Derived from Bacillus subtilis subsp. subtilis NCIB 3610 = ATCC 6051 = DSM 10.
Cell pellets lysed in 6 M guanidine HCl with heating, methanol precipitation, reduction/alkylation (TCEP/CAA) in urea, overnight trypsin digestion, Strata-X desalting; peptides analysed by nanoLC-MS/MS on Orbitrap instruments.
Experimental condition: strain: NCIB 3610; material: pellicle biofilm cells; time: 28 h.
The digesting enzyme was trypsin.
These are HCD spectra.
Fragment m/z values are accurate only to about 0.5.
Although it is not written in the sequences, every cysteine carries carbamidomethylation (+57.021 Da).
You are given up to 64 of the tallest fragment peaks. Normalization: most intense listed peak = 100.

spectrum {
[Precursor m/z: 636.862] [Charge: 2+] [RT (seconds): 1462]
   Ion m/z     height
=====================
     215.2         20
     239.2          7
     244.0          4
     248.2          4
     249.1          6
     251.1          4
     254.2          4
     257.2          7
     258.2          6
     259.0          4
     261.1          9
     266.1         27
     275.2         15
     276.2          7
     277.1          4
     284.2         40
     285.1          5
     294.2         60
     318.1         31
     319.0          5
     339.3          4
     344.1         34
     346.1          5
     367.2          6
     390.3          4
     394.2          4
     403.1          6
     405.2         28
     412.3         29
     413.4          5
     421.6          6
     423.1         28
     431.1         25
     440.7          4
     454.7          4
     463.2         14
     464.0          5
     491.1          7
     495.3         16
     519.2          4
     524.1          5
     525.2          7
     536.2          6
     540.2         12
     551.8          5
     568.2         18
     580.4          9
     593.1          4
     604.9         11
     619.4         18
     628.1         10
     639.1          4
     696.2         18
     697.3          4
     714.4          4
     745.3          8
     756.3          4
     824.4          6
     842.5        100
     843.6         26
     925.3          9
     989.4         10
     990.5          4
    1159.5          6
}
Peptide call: IGIM(+15.99)PGYIHKK
Confidence: 0.99
Also possible: none close
Modifications: oxidation on M4 | Molecular formula: C59H97N15O14S | Source protein: Succinate--CoA ligase [ADP-forming] subunit alpha (sucD, P80865) | Taxon: Bacillus subtilis | Observed mass: 1271.709 Da | Stretches of unproven order: P5-Y7
Assignments:
| m/z | ion |
|---|---|
| 257.2 | y2-H2O |
| 266.1 | b3-H2O |
| 275.2 | y2 |
| 284.2 | b3 |
| 394.2 | y3-H2O |
| 412.3 | y3 |
| 413.4 | y3 iso1 |
| 431.1 | b4 |
| 495.3 | y8++ |
| 525.2 | y4 |
| 551.8 | y9++ |
| 580.4 | y10++ |
| 628.1 | precursor-H2O++ |
| 824.4 | y7-H2O |
| 842.5 | y7 |
| 843.6 | y7 iso1 |
| 989.4 | y8 |
| 990.5 | y8 iso1 |